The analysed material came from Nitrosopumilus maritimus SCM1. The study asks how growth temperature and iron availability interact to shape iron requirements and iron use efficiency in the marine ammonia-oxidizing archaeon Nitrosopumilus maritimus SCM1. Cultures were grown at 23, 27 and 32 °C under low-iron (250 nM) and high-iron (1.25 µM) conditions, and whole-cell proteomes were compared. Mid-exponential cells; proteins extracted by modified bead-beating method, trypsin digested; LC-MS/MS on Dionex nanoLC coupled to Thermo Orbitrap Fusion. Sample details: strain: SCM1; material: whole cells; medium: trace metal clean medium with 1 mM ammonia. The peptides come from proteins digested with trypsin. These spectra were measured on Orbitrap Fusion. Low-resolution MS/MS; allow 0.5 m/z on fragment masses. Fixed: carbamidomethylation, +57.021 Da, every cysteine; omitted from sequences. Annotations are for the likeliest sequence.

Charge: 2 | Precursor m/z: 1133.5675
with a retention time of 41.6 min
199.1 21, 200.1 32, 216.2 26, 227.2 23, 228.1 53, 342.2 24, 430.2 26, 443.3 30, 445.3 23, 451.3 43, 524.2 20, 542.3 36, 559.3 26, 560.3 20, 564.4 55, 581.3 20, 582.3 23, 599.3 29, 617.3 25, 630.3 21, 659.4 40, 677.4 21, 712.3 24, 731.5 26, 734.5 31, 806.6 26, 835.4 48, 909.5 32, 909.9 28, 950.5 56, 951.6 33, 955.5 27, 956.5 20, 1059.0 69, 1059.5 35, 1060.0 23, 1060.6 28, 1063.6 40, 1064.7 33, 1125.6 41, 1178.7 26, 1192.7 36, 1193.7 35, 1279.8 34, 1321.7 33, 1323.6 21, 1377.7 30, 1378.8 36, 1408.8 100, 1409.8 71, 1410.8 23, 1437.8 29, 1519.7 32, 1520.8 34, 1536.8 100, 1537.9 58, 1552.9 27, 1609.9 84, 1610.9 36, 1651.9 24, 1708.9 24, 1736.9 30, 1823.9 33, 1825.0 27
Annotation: {"y3 +FER": 451.3, "y4 +L": 564.4, "y5 +L": 677.4, "y6 +G": 734.5, "y7 +T": 835.4, "y8 +D": 950.5, "y9 +L": 1063.6, "y10 +E": 1192.7, "y11 +E": 1321.7, "y12 +S": 1408.8, "y13 +Q": 1536.8, "y15 +SI": 1736.9, "y16 +S": 1823.9, "b2 +NL": 228.1, "b3 +N": 342.2, "b4 +T": 443.3, "b6 +SS": 617.3, "y5-H2O": 659.4, "b6-H2O": 599.3, "b7-H2O": 712.3, "a2": 200.1, "y8 isotope": 951.6, "y9 isotope": 1064.7, "y12 isotope": 1409.8, "y13 isotope": 1537.9, "y16 isotope": 1825.0}
Leading candidate: NLNTSSIQSEELDTGLLFER
Confidence in the match: 99%
Modified residues: none
Error: +3.5 ppm
Matched intensity: 49%
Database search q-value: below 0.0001
Source protein: Signal transduction protein with CBS domains (Nmar_0164, A9A1T9)
Protein positions: 186-205
Species: Nitrosopumilus maritimus
Neutral mass: 2265.120 Da